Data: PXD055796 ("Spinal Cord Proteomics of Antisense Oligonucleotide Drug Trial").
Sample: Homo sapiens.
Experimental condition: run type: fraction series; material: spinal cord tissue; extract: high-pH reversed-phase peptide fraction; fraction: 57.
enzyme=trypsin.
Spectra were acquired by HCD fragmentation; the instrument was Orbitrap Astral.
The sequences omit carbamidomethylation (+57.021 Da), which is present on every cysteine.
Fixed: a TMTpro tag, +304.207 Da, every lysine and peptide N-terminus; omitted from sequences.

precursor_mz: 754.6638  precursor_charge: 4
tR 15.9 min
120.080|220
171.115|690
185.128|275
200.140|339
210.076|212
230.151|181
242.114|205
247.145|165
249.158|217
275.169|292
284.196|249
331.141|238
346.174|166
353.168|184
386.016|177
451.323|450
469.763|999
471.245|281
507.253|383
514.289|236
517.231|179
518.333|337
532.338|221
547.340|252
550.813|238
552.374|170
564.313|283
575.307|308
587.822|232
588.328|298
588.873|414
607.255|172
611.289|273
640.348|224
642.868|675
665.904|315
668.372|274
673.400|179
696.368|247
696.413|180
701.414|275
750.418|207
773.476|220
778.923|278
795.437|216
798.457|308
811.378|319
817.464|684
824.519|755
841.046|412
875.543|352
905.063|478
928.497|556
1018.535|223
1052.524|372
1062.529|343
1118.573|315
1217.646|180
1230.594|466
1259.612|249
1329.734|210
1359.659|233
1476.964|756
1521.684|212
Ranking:
#1 LEPGSVCAVFGLGGVGLAVIM[+15.9949]GCK | 0.90
Chemical formula: C121[13C]14H225N29[15N]4O37S3; Monoisotopic mass: 3014.6252 Da; Mass error: +0.3 ppm; Matched intensity: 15%; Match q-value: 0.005; From protein: Alcohol dehydrogenase class-3 (ADH5, P11766); Position in protein: 189-212; Species: Homo sapiens; Observed mass: 3014.626 Da; Stretches of unproven order: L1-E2, P3-G4, S5-A8, F10-A18, I20-M21, G22-C23
Peak annotations: 451.323 y1, 668.372 y3, 928.497 y5, 514.289 y6 2+, 547.340 b2, 701.414 b4, 1118.573 b8, 1217.646 b9, 750.418 prec-NH3 4+, 120.080 Imm-F